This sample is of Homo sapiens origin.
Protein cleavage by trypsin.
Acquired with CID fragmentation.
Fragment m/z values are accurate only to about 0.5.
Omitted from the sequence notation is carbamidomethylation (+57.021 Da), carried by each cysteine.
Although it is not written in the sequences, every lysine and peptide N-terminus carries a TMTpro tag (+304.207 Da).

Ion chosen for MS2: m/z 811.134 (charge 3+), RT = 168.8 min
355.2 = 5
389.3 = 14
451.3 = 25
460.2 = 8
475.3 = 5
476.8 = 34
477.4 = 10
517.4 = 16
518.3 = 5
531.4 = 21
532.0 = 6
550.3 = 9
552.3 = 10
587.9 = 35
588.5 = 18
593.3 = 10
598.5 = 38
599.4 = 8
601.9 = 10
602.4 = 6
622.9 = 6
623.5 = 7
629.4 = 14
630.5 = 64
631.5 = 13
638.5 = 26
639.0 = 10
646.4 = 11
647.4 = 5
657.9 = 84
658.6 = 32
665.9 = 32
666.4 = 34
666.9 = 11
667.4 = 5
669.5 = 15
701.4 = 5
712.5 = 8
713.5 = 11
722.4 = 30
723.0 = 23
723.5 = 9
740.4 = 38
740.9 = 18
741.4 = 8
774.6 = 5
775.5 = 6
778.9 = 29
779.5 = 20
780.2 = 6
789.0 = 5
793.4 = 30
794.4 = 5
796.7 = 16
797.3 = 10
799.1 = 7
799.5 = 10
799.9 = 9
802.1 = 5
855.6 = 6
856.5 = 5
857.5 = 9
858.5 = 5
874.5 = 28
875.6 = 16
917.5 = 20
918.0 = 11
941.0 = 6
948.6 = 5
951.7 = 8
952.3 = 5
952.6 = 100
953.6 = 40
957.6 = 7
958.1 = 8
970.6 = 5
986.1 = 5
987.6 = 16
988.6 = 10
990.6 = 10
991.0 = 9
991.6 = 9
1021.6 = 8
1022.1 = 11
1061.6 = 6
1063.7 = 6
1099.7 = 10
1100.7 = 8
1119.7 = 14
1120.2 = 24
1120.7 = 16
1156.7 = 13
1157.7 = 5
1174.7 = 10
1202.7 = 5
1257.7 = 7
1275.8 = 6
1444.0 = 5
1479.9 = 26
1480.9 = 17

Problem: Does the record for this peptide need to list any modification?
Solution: No reportable modification.

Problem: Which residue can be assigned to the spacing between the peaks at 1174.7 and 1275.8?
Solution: The step is 101.1; threonine (T) has residue mass 101.0 and matches it.

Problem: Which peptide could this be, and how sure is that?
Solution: GIISGSELITGFPWAFK
Probability correct: 0.99
Also possible: none close

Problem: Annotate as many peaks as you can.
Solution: 952.6 y5, 657.9 b11-H2O^2+, 953.6 y5 isotope, 598.5 y2, 740.4 b12^2+, 587.9 b9^2+, 476.8 y5^2+, 1479.9 b12, 638.5 b10^2+, 451.3 y1, 531.4 b8^2+, 917.5 b15^2+, 588.5 b3, 1480.9 b12 isotope, 669.5 y3, 629.4 y8^2+ or b10-H2O^2+, 1156.7 y7, 1174.7 b9, 1099.7 y6, 550.3 y6^2+, 991.0 b16^2+, 599.4 y2 isotope, 1100.7 y6 isotope, 1257.7 y8, 780.2 b13-H2O^2+, 1061.6 b8, 855.6 y4, 1275.8 b10, 1157.7 y7 isotope, 789.0 b13^2+, 948.6 b7, 475.3 b2